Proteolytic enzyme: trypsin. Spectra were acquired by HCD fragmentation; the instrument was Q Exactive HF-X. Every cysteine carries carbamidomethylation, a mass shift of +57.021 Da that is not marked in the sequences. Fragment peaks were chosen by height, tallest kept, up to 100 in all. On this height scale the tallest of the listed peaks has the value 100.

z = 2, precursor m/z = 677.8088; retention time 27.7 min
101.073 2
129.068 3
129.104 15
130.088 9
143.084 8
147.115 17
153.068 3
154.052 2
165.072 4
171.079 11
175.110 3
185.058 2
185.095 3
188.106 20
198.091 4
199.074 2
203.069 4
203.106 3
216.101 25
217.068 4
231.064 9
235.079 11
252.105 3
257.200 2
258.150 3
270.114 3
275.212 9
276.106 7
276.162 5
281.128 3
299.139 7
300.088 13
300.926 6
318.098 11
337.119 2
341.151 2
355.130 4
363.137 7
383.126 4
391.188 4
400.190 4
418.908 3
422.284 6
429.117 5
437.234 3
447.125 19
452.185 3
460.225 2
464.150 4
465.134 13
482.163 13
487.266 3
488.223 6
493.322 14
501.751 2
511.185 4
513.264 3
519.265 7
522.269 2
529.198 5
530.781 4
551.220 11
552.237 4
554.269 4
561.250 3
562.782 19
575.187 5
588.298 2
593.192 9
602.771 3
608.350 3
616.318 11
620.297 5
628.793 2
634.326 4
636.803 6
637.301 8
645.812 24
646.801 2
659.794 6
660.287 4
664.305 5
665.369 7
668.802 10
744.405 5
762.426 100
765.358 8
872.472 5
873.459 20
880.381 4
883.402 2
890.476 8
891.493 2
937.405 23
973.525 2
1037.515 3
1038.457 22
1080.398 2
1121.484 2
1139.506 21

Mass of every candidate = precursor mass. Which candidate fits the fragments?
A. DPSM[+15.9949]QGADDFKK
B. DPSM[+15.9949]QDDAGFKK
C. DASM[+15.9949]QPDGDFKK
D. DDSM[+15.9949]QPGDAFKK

D.

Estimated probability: 0.99
Assignments:
ion	m/z
y1	147.115
y2	275.212
y3	422.284
y4	493.322
y5	608.350
y6	665.369
y7	762.426
y8	890.476
y9	1037.515
y9(2+)	519.265
y10(2+)	562.782
y11(2+)	620.297
b2	231.064
b3	318.098
b4	465.134
b5	593.192
b10	1080.398
y1-H2O	129.104
y1-NH3	130.088
y2-H2O	257.200
y7-H2O	744.405
y8-H2O	872.472
y8-NH3	873.459
y8-NH3(2+)	437.234
y9-CH4SO	973.525
y9-CH4SO(2+)	487.266
y10-CH4SO(2+)	530.781
y10-NH3(2+)	554.269
y11-CH4SO(2+)	588.298
b3-H2O	300.088
b4-H2O	447.125
b5-CH4SO	529.198
b5-H2O	575.187
a2	203.069
precursor-CH4SO(2+)	645.812
precursor-H2O(2+)	668.802
int(SM[+15.9949]-H2O)	217.068
int(SM[+15.9949])	235.079
int(PGD)	270.114
int(M[+15.9949]Q)	276.106
int(PGDA)	341.151
int(SM[+15.9949]Q)	363.137
int(PGDAF)	488.223
int(PGDAFK)	616.318
immonium Q	101.073